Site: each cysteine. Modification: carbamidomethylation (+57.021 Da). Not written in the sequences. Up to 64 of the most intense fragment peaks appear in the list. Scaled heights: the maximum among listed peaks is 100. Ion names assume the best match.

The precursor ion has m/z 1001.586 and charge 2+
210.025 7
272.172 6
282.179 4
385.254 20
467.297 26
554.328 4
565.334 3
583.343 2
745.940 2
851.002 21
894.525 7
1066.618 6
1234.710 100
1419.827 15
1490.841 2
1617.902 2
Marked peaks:
272.172	y2
282.179	PLA internal
385.254	y3
467.297	PLAGK internal
565.334	b6-H2O
583.343	b6
745.940	y15++
851.002	y17++
894.525	y18++
1066.618	y10
1234.710	y12
1419.827	y14
1490.841	y15
1617.902	b17
First choice: TLSPLAGKPAPASVLVDIPR
Conf.: 90%
Also possible: n/a
Elemental formula: C91H156N24O26
Calculated mass: 2001.1623 Da
Bonds covered: 8 of 19
Protein: Phosphoglucomutase (pgm, Q88GY7)
Location: 2-21
Protein's organism: Pseudomonas putida

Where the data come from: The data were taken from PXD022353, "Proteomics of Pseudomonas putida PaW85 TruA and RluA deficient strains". Sample organism: Pseudomonas putida KT2440. Recorded for this sample: strain: PaW85 (KT2440 isogenic); material: whole cells; genotype: truA deletion; medium: M9 glucose + casamino acids; time: mid-log phase. Proteins were digested with trypsin. The instrument in this experiment was LTQ Orbitrap XL.